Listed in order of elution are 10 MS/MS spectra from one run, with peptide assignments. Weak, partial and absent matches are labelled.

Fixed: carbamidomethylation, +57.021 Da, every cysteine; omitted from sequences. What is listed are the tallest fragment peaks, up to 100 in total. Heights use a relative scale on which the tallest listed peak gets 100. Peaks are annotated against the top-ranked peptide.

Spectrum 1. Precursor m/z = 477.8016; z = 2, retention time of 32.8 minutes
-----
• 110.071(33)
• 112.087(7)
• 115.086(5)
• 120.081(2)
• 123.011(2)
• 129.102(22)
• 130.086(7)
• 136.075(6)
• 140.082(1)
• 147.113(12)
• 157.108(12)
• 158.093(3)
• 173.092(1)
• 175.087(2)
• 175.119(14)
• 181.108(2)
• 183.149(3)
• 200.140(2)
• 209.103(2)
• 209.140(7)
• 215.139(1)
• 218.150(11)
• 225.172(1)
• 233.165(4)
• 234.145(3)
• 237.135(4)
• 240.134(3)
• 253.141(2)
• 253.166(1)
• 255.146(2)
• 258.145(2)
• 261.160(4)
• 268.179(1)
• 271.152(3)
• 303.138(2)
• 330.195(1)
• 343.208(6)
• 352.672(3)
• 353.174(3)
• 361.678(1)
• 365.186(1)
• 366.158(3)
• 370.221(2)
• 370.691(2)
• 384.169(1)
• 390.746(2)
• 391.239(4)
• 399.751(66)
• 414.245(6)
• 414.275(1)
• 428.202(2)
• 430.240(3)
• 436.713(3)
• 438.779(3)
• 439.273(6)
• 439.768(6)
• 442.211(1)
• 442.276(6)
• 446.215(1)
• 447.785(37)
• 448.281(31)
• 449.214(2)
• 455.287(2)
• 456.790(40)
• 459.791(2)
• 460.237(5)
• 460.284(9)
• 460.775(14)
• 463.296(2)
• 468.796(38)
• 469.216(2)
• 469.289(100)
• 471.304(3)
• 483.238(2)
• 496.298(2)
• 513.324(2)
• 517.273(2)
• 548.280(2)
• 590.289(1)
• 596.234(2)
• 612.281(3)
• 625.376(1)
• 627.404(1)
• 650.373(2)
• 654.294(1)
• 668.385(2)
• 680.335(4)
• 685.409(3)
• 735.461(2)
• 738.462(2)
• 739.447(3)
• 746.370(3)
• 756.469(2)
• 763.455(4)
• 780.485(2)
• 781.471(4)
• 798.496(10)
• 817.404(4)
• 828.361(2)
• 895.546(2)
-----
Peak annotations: 112.087: Imm-R-NH3; 157.108: y1-H2O; 158.093: y1-NH3; 175.119: y1; 253.166: b2-NH3; 343.208: y6++; 390.746: b7++; 391.239: y7-NH3++; 399.751: y7++; 442.276: y4; 468.796: prec-H2O++; 469.289: prec-NH3++; 496.298: b4-NH3; 513.324: b4; 650.373: b6-NH3; 668.385: y6-NH3; 685.409: y6; 763.455: b7-NH3; 780.485: b7; 781.471: y7-NH3; 798.496: y7
Suggested sequence: RISRPGLR (80%)

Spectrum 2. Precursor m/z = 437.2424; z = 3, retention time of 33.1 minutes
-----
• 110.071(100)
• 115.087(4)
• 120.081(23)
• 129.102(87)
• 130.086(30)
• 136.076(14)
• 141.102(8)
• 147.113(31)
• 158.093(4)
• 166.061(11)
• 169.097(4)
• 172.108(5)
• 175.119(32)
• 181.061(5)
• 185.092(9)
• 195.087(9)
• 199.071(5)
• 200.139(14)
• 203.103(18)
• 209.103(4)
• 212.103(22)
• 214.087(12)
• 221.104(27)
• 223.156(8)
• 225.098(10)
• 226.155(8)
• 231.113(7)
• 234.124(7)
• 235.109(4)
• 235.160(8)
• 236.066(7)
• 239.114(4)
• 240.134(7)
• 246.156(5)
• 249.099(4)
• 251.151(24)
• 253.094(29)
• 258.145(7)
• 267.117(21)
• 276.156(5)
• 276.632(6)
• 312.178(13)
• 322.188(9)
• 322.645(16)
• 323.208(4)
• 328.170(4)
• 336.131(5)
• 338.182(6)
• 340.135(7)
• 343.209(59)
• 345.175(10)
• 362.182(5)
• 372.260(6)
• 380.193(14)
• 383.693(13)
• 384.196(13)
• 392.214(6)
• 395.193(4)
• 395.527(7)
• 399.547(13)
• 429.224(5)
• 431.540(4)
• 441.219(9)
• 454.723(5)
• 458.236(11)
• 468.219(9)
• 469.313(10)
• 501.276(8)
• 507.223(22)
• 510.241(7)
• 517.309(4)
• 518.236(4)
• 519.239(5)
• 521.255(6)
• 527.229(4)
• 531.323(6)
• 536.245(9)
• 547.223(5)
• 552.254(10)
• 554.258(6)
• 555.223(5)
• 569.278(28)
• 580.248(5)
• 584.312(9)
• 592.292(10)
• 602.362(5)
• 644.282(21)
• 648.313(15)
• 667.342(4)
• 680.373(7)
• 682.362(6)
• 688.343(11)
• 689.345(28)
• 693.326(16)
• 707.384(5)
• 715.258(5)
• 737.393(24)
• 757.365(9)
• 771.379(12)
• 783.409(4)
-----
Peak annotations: 110.071: Imm-H; 129.102: y1-H2O; 130.086: y1-NH3; 147.113: y1; 223.156: a2; 251.151: b2; 345.175: y7++; 362.182: b3-H2O; 380.193: b3; 392.214: y4; 399.547: y11+++; 521.255: y5; 592.292: y6; 689.345: y7
Suggested sequence: LHELKPAEGSTK (99%)
PTMs: none; Matched intensity: 30%; Order taken from the database: L4-K5, G9-T11
Looks chimeric with: DHTTVIHACEK (3+), giving 253.094: b2; 276.156: y2; 507.223: y4; 554.258: b5; 644.282: y5; 667.342: b6; 757.365: y6

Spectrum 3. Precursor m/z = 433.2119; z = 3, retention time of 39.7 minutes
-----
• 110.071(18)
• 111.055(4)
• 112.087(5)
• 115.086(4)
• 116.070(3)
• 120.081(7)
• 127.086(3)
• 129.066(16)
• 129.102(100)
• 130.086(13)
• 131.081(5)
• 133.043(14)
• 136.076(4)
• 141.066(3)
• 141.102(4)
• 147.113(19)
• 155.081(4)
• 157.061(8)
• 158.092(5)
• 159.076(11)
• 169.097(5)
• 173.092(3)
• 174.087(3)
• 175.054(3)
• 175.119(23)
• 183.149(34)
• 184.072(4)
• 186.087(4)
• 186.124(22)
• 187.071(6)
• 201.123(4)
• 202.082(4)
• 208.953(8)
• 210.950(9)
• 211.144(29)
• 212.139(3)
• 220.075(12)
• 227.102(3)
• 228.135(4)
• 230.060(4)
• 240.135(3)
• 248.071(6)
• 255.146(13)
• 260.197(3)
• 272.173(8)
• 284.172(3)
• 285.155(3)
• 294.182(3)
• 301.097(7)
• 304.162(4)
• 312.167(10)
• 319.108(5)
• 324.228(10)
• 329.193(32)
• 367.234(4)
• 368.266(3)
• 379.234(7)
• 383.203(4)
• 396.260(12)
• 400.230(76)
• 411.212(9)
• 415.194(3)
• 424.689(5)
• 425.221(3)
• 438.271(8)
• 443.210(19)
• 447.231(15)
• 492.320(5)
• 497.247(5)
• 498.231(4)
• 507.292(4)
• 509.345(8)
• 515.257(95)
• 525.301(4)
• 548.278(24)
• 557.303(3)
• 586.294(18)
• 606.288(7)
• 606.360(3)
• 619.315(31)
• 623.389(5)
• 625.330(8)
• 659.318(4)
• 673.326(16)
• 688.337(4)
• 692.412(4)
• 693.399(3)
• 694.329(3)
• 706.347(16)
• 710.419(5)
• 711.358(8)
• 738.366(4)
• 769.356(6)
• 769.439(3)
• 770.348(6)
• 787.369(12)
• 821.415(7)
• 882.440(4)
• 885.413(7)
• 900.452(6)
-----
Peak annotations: 110.071: Imm-H; 111.055: b2-H2O; 129.066: b2; 129.102: y1-H2O; 130.086: y1-NH3; 147.113: y1; 284.172: y2; 411.212: y7-CH4SO++; 443.210: y7++; 659.318: y5; 770.348: y6-H2O; 821.415: y7-CH4SO; 885.413: y7
Suggested sequence: GAQGVPEDM[Oxidation]LHK (90%)
PTMs: oxidation on M9; Matched intensity: 21%; Order taken from the database: G1-A2, Q3-V5, P6-E7, D8-L10

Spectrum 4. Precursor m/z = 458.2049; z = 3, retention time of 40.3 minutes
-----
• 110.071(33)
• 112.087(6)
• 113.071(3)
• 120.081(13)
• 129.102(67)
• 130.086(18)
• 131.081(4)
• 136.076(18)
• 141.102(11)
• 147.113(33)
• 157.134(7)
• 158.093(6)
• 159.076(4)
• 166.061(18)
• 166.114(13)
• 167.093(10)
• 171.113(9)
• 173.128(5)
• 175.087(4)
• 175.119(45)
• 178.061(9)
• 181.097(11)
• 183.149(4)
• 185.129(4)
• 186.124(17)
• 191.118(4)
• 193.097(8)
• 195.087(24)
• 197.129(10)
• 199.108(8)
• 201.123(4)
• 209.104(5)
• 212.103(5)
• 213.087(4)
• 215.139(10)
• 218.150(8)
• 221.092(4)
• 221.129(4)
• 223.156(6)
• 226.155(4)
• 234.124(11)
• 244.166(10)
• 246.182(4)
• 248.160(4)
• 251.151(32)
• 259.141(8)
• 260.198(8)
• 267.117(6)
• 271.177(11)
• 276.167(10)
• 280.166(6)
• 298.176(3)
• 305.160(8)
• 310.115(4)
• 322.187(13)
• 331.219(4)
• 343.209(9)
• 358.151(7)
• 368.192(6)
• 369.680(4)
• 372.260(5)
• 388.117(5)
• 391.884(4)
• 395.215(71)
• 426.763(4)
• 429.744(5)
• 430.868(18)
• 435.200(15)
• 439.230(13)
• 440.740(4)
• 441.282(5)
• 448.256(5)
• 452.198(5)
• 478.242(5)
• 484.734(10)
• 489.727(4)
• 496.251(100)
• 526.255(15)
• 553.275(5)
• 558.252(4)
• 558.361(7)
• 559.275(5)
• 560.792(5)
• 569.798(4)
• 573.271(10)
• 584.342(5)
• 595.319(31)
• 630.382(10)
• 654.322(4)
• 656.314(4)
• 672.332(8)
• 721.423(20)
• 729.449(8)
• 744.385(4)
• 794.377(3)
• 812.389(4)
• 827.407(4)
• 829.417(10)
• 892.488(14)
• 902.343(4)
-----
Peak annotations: 112.087: Imm-R-NH3; 136.076: Imm-Y; 158.093: y1-NH3; 166.114: y2++; 175.119: y1; 305.160: y4++; 331.219: y2; 369.680: y5++; 388.117: b3-NH3; 435.200: y6++; 452.198: prec-H2O+++; 484.734: y7++; 526.255: y8-CH4SO++; 558.252: y8++
Suggested sequence: QEM[Oxidation]VMEYDRR (90%)
PTMs: oxidation on M3; Matched intensity: 14%; Order taken from the database: Q1-E2, Y7-D8
Looks chimeric with: IHASSGTTGKPTVVGYTR (4+), giving 251.151: b2; 276.167: y2; 322.187: b3; 439.230: y3; 496.251: b5; 553.275: b6; 595.319: y5; 654.322: b7; 812.389: b9; 892.488: y8

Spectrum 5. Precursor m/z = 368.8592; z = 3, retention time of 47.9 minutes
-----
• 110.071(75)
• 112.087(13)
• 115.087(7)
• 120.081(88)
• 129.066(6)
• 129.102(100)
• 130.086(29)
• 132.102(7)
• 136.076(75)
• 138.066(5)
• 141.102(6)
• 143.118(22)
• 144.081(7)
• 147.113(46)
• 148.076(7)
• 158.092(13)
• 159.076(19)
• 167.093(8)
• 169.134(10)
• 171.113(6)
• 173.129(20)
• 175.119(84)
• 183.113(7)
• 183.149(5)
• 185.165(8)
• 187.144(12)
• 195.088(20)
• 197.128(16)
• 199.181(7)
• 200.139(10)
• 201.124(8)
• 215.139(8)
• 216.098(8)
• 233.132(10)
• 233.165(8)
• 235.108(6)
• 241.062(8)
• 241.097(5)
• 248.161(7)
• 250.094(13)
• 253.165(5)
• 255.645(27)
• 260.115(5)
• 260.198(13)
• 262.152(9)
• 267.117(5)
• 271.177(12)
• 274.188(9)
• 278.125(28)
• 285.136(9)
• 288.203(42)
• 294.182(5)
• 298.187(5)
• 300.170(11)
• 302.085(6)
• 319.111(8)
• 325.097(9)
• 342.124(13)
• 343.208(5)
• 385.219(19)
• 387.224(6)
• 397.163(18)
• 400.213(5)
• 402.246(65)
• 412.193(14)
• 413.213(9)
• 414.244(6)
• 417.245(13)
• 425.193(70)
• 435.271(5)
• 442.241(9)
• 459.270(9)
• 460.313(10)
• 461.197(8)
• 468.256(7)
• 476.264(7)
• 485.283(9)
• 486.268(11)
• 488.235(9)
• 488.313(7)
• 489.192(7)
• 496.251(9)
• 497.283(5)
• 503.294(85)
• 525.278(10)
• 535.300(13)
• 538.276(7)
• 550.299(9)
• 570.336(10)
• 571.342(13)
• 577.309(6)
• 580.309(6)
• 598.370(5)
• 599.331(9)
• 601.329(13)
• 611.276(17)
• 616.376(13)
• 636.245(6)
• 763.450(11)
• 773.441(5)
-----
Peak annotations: 110.071: Imm-H; 112.087: Imm-R-NH3; 120.081: Imm-F; 158.092: y1-NH3; 175.119: y1; 271.177: y2-NH3; 278.125: b3-CH4SO; 288.203: y2; 342.124: b3; 385.219: y3-NH3; 402.246: y3; 425.193: b4-CH4SO; 442.241: y7-NH3++; 461.197: a4; 485.283: y4-H2O; 486.268: y4-NH3; 489.192: b4; 503.294: y4; 538.276: b5-CH4SO; 598.370: y5-H2O; 616.376: y5; 763.450: y6
Suggested sequence: M[Oxidation]GHFLTNIR (99%)
PTMs: oxidation on M1; Matched intensity: 42%; Order taken from the database: M1-H3

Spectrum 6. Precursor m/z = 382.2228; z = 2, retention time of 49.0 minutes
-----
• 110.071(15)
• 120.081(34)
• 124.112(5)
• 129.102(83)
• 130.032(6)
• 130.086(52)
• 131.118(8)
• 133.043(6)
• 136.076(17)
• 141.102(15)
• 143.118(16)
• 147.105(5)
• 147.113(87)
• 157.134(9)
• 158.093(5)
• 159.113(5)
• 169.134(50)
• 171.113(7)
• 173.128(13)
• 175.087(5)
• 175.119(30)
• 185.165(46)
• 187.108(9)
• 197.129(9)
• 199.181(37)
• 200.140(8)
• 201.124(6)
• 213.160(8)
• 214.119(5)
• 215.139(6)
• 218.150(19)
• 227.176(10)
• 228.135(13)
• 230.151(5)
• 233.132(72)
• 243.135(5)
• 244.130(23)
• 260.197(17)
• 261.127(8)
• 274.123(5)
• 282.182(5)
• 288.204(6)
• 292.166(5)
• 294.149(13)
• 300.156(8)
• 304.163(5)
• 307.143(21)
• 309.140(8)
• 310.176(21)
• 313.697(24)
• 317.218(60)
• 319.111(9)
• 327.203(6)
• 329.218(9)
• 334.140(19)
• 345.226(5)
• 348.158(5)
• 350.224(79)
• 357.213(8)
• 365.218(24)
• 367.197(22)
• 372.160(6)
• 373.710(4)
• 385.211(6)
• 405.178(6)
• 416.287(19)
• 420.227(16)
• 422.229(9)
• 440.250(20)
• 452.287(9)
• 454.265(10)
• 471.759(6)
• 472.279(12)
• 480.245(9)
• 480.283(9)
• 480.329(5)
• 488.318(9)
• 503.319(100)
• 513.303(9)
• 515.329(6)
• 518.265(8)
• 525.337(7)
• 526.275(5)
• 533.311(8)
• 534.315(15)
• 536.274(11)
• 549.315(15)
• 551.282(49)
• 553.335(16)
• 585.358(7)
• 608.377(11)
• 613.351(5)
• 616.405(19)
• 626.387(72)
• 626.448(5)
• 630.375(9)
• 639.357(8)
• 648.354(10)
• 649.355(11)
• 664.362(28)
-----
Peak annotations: 129.102: y1-H2O; 130.086: y1-NH3; 147.113: y1; 197.129: b2-CH4SO; 233.132: a2; 244.130: int(SVG); 260.197: y2; 261.127: b2; 317.218: y3; 348.158: b3; 350.224: prec-CH4SO++; 357.213: int(ISVG); 373.710: prec-NH3++; 416.287: y4; 440.250: b5-CH4SO; 503.319: y5; 553.335: b6-CH4SO; 616.405: y6
Suggested sequence: M[Oxidation]ISVGLK (99%)
PTMs: oxidation on M1; Matched intensity: 39%; Order taken from the database: none

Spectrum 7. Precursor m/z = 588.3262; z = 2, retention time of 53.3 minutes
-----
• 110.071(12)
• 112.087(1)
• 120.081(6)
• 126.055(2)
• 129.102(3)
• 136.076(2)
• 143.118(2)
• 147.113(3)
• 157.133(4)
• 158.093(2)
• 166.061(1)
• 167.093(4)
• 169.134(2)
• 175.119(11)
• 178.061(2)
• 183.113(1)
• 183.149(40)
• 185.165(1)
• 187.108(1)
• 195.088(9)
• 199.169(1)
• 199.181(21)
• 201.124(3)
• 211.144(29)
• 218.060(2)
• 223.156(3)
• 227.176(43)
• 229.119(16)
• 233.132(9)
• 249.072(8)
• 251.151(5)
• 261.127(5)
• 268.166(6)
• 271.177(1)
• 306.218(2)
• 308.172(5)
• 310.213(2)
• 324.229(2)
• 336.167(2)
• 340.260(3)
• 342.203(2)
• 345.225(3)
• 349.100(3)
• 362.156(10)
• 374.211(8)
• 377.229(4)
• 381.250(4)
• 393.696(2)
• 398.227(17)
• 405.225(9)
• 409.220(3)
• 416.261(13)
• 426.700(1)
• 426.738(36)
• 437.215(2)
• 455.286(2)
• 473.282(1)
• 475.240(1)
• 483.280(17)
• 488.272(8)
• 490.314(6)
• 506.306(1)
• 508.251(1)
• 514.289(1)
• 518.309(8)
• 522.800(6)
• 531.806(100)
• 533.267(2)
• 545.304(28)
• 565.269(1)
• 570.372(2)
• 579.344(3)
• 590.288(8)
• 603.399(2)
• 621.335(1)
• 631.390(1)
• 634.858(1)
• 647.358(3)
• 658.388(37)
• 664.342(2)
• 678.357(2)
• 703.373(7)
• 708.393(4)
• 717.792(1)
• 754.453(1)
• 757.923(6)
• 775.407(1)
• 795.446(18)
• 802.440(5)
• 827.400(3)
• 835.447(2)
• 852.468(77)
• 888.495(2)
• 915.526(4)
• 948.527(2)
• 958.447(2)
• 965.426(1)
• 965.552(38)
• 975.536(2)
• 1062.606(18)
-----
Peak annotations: 129.102: y1-H2O; 147.113: y1; 187.108: y2-NH3; 233.132: a2; 261.127: b2; 310.213: b3-CH4SO; 374.211: b3; 473.282: b4; 533.267: y6; 590.288: y7; 703.373: y8; 802.440: y9; 915.526: y10
Suggested sequence: M[Oxidation]ILVIGGGSQGK (90%)
PTMs: oxidation on M1; Matched intensity: 7%; Order taken from the database: M1-I2, G7-G11
Looks chimeric with: IPIGHIEAGLR (2+), giving 175.119: y1; 211.144: b2; 324.229: b3; 345.225: y3; 381.250: b4; 416.261: y4; 518.309: b5; 545.304: y5; 631.390: b6; 658.388: y6; 795.446: y7; 852.468: y8; 888.495: b9; 965.552: y9; 1062.606: y10

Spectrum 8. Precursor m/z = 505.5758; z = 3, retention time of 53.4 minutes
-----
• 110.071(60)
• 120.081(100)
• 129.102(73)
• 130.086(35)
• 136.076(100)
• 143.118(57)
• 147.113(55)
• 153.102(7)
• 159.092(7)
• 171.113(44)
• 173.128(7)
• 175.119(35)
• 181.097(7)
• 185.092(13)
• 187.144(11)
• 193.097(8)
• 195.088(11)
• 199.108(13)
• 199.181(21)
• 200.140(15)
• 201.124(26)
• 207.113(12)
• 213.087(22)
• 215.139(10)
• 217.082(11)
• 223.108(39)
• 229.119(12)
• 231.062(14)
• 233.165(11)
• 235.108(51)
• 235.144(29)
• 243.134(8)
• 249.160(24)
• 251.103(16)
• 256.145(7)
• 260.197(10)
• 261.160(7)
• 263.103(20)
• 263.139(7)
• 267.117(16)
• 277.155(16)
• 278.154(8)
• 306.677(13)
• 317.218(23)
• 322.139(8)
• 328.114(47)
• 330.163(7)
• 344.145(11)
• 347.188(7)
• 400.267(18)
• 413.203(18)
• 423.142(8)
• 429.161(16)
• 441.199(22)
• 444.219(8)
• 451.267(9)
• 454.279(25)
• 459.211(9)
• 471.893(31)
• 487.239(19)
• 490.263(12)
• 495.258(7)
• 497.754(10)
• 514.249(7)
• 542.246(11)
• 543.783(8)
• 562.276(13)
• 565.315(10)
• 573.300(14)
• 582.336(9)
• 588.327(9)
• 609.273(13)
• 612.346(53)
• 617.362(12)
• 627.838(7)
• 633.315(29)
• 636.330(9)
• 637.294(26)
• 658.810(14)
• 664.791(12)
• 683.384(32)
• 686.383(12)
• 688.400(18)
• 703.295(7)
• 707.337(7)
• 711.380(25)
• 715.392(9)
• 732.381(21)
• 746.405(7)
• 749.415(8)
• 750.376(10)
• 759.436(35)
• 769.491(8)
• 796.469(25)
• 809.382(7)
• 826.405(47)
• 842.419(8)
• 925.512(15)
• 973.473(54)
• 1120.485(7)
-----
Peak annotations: 110.071: Imm-H; 120.081: Imm-F; 129.102: y1-H2O; 130.086: y1-NH3; 147.113: y1; 171.113: a2; 181.097: b2-H2O; 199.108: b2; 260.197: y2; 317.218: y3; 328.114: int(PDD); 344.145: int(DDI); 347.188: y6-H2O++; 429.161: b4; 441.199: int(PDDI); 454.279: y4; 471.893: y12+++; 487.239: y8++; 514.249: a5; 542.246: b5; 543.783: y9++; 565.315: y5-NH3; 582.336: y5; 658.810: y11++; 703.295: int(PDDIFD); 707.337: y12++; 711.380: y6; 809.382: y7-NH3; 826.405: y7; 973.473: y8
Suggested sequence: TPDDIFDEQHGLK (99%)
PTMs: none; Matched intensity: 40%; Order taken from the database: none
Looks chimeric with: VYTDLELAPDKPR (3+), giving 175.119: y1; 263.139: b2; 400.267: y3; 612.346: y5; 683.384: y6; 796.469: y7; 925.512: y8

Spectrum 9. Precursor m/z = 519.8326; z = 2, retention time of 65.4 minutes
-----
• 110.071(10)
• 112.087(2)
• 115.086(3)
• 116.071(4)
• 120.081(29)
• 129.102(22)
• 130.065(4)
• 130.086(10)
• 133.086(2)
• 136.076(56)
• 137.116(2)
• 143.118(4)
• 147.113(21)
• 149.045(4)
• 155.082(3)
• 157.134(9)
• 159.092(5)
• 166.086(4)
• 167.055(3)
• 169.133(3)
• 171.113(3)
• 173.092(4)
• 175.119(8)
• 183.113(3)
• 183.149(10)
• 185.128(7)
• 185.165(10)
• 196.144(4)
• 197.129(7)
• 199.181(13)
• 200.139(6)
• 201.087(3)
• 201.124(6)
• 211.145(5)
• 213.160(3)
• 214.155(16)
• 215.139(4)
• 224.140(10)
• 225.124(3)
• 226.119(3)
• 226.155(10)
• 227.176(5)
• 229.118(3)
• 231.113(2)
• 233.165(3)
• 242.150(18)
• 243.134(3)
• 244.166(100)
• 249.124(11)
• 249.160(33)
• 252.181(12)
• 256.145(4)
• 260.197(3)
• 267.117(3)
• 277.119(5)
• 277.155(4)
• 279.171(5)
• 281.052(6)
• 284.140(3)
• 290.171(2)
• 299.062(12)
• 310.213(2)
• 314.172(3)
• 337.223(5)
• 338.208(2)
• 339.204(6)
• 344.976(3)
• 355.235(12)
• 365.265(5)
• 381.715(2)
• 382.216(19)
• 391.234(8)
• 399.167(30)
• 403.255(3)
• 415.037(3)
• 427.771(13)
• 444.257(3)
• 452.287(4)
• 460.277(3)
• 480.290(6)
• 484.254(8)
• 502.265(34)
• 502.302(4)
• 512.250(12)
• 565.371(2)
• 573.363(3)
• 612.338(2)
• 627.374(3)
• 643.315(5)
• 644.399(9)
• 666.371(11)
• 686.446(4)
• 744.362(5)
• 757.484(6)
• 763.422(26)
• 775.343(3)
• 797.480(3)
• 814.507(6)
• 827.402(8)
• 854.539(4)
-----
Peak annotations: 129.102: y1-H2O; 130.086: y1-NH3; 147.113: y1; 214.155: a2; 224.140: b2-H2O; 225.124: b2-NH3; 242.150: b2; 260.197: y2; 337.223: b3-H2O; 338.208: b3-NH3; 355.235: b3; 452.287: b4
Suggested sequence: QILPVDLLK (90%)
PTMs: none; Matched intensity: 15%; Order taken from the database: Q1-I2, V5-L7

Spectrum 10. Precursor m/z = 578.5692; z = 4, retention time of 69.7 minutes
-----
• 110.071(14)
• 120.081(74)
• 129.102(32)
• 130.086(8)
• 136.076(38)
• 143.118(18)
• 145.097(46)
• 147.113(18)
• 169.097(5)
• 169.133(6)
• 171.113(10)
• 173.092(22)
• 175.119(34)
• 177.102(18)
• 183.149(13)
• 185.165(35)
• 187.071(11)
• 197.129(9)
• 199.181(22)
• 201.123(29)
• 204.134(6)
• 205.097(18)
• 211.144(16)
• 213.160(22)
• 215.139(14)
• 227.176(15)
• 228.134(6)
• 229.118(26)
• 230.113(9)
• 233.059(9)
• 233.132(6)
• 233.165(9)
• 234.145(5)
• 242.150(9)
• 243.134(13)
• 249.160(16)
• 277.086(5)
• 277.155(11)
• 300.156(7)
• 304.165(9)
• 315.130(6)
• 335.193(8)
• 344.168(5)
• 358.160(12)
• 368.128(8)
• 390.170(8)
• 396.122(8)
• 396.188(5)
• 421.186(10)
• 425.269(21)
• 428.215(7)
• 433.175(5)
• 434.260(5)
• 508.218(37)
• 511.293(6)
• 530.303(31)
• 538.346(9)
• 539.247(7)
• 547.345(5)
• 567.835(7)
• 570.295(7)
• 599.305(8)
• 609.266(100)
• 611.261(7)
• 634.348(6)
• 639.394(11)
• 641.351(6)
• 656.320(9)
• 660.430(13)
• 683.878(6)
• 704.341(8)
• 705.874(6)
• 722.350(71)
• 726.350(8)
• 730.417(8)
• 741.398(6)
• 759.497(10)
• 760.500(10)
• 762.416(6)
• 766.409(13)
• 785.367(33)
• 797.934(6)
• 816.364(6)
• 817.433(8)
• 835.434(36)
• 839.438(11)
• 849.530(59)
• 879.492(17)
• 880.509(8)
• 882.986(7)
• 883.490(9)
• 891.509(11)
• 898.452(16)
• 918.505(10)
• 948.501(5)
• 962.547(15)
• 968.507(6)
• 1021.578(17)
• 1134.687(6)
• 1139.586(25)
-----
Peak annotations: 110.071: Imm-H; 120.081: Imm-F; 129.102: y1-H2O; 130.086: y1-NH3; 145.097: a2; 147.113: y1; 173.092: b2; 204.134: y2; 230.113: b3; 570.295: y10++; 634.348: y11++; 683.878: y12++; 741.398: y13++; 797.934: y14++; 816.364: y7; 882.986: y16++; 883.490: y16++ M+1; 918.505: y17++; 1139.586: y10
Suggested sequence: TAGFVAGLLDVKPILHMNTEGK (99%)
PTMs: none; Matched intensity: 21%; Order taken from the database: T1-A2, F4-V5, G7-L8, P13-L15, H16-E20
Looks chimeric with: VEELGAGEILLTSMDR (3+), giving 175.119: y1; 229.118: b2; 358.160: b3; 421.186: y3; 508.218: y4; 599.305: b6; 609.266: y5; 656.320: b7; 722.350: y6; 785.367: b8; 835.434: y7; 898.452: b9

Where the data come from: Source organism: Dehalobacter restrictus. Enzyme used for proteolysis: trypsin. Instrument: Orbitrap Exploris 480, HCD.